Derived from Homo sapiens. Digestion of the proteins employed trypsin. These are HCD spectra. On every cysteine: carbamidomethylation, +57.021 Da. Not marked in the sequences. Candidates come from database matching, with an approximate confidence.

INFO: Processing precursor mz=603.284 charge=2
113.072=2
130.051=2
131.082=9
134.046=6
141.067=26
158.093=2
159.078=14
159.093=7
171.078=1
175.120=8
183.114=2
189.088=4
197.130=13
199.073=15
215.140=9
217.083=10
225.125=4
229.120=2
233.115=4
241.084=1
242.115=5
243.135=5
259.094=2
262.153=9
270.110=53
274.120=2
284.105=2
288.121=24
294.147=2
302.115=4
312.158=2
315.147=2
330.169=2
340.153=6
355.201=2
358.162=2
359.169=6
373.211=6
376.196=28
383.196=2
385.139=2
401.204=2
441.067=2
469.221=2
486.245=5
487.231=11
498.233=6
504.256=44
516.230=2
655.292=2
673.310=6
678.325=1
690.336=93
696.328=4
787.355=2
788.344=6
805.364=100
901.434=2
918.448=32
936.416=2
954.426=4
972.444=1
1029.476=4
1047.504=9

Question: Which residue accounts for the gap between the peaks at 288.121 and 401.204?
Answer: Delta = 113.083; match: leucine or isoleucine (L/I) (residue mass 113.084).

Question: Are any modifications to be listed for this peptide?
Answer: Modifications to report: none.

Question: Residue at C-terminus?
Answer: Arginine [R].

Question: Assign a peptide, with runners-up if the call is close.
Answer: ASEIDWQNSR
How sure: almost certain, 99%

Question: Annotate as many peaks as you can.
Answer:
175.120  y1
262.153  y2
376.196  y3
504.256  y4
690.336  y5
805.364  y6
918.448  y7
159.078  b2
288.121  b3
401.204  b4
516.230  b5
158.093  y1-17
359.169  y3-17
486.245  y4-18
487.231  y4-17
673.310  y5-17
787.355  y6-18
788.344  y6-17
1029.476  y8-18
141.067  b2-18
270.110  b3-18
383.196  b4-18
131.082  a2
373.211  a4
189.088  internal SE-28
199.073  internal SE-18
215.140  internal EI-28
217.083  internal SE
225.125  internal EI-18
229.120  internal ID
243.135  internal EI
274.120  internal DW-28
302.115  internal DW
312.158  internal SEI-18
315.147  internal WQ
330.169  internal SEI
340.153  internal EID-18
358.162  internal EID
159.093  imm(W)

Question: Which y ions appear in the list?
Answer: y1, y2, y3, y4, y5, y6 and y7.